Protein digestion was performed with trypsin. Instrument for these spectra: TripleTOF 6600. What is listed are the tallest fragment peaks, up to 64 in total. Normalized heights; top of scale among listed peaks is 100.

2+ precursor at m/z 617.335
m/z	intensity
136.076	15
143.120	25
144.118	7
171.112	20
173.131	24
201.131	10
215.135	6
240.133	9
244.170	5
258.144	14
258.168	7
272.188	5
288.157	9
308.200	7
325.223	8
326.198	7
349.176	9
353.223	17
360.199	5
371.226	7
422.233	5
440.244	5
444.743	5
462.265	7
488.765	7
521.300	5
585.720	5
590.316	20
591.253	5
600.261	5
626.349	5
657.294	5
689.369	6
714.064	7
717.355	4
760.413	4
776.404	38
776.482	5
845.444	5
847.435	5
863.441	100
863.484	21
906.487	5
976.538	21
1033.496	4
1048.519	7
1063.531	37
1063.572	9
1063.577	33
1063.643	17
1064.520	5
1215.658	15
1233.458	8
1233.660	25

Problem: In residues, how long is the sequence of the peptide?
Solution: It has 12 residues.

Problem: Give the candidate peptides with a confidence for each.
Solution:
1. GISISSVQISDK | high

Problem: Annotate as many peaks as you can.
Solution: {"a2": 143.120, "b2": 171.112, "b3-H2O": 240.133, "b3": 258.144, "int. SIS": 288.157, "y3": 349.176, "b4-H2O": 353.223, "b4": 371.226, "b5-H2O": 440.244, "y4": 462.265, "y9++": 488.765, "y5": 590.316, "b7-H2O": 626.349, "y7": 776.404, "y8-H2O": 845.444, "y8": 863.441, "y9": 976.538, "y10": 1063.572, "precursor": 1233.660}

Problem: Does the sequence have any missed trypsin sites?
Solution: There are none.

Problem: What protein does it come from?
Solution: Alpha-1,4 glucan phosphorylase (X801_10880, A0A1S8WFZ0), residues 18 to 29 (not unique: other genes encoding it, 1).

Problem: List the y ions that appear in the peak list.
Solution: y3, y4, y5, y7, y8, y9 and y10.